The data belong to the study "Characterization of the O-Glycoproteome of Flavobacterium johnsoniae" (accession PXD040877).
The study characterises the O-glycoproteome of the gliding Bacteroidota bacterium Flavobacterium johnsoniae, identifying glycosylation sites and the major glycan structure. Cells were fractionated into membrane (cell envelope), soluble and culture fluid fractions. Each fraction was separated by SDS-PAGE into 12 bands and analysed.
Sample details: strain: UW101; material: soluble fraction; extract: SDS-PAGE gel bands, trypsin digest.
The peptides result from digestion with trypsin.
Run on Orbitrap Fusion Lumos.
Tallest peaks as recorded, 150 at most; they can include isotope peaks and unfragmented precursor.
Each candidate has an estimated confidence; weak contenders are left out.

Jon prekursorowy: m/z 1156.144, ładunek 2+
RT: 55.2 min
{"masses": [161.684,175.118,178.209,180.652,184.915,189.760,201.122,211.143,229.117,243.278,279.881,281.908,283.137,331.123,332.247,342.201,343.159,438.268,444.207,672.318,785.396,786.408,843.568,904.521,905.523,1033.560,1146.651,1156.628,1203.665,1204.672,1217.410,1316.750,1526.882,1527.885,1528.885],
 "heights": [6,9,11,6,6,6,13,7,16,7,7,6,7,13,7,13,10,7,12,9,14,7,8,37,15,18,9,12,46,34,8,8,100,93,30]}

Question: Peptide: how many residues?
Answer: 21 amino acid residues.

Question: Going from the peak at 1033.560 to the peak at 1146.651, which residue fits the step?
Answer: A difference of 113.091 is observed; it matches leucine or isoleucine (L/I), residue mass 113.084.

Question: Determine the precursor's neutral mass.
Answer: Mass (neutral) 2310.273 Da, computed as (m/z − 1.00728) × 2.

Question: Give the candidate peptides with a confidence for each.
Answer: DLISENIPLIGIEPSAILTFR
How sure: very high

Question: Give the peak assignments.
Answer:
| m/z | ion |
|---|---|
| 1526.882 | y(14)+ |
| 1527.885 | y(14)+ 13C |
| 1203.665 | y(11)+ |
| 904.521 | y(8)+ |
| 1204.672 | y(11)+ 13C |
| 1528.885 | y(14)+ 13C2 |
| 1033.560 | y(9)+ |
| 229.117 | b(2)+ |
| 905.523 | y(8)+ 13C |
| 785.396 | b(7)+ |
| 331.123 | int(SEN) |
| 201.122 | a(2)+ |
| 342.201 | b(3)+ |
| 444.207 | int(ISEN) |
| 175.118 | y(1)+ |
| 1146.651 | y(10)+ |
| 672.318 | b(6)+ |
| 1316.750 | y(12)+ |
| 438.268 | int(NIPL) |
| 211.143 | int(IP) |